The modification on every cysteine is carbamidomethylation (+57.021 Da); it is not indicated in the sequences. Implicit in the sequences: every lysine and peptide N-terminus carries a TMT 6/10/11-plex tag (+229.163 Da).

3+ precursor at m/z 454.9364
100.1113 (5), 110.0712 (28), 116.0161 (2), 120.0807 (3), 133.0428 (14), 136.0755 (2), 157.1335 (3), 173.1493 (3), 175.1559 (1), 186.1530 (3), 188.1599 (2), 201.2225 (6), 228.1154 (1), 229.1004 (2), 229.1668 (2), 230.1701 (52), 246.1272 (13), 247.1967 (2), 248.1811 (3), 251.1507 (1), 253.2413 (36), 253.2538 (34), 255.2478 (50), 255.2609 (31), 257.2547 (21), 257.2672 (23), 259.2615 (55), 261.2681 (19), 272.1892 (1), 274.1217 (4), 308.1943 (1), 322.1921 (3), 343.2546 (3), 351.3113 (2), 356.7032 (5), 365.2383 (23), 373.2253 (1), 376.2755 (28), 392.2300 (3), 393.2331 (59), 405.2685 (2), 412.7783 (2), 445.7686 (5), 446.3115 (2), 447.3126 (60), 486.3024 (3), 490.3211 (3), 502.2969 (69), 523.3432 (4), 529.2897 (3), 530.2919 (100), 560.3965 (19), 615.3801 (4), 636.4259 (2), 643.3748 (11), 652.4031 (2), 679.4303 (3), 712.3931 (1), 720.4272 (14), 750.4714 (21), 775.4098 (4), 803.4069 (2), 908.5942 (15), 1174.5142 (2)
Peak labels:
ion	m/z
y1 +K	376.2755
y2 +A	447.3126
y3 +I	560.3965
y4 +C	720.4272
b1 +Y	393.2331
b2 +H	530.2919
b3 +L	643.3748
b3++	322.1921
b4 +C	803.4069
y3-NH3++	272.1892
a1	365.2383
a2	502.2969
a3	615.3801
a4	775.4098
int LC-CO	246.1272
int HL	251.1507
int LC	274.1217
imm. H	110.0712
imm. C(cam)	133.0428
imm. Y	136.0755
tag ion	230.1701
Assignment: YHLCIAK (99%)
Modifications: only the fixed ones
Calculated monoisotopic mass: 1361.7895 Da
Precursor mass error: -1.6 ppm
Cleavages seen: 6 of 6
Observed mass: 1361.787 Da

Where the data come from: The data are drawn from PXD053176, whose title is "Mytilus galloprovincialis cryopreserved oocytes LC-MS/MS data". Sample species: Mytilus galloprovincialis. Recorded for this sample: material: oocytes; multiplexed conditions: seawater control, DMSO 1.5 M, ethylene glycol 1.5 M, each cryoprotectant with flash freezing or monitored slow freezing; fraction: 7. Protease used: trypsin. MS/MS acquired on LTQ Orbitrap Elite.